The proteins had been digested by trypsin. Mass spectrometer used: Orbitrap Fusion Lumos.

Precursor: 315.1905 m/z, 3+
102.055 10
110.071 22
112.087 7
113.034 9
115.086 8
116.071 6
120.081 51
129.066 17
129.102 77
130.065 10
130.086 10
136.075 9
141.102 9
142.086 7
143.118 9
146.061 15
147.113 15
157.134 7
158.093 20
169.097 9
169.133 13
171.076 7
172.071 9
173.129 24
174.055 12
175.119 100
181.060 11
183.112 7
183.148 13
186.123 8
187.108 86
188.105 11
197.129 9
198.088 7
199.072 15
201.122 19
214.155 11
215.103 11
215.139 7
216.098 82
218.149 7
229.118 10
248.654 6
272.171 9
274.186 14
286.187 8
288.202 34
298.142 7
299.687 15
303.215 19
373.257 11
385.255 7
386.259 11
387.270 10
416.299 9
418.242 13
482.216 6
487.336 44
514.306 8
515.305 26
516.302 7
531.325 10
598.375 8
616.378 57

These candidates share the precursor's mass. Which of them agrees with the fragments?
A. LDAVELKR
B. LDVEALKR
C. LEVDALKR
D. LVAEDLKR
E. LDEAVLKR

Option: B; peptide: LDVEALKR.

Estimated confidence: high
Assigned peaks:
102.06 imm. E
112.09 imm. R-NH3
158.09 y1-NH3
175.12 y1
201.12 a2
229.12 b2
286.19 y2-NH3
299.69 y5-H2O++
303.22 y2
416.30 y3
487.34 y4
616.38 y5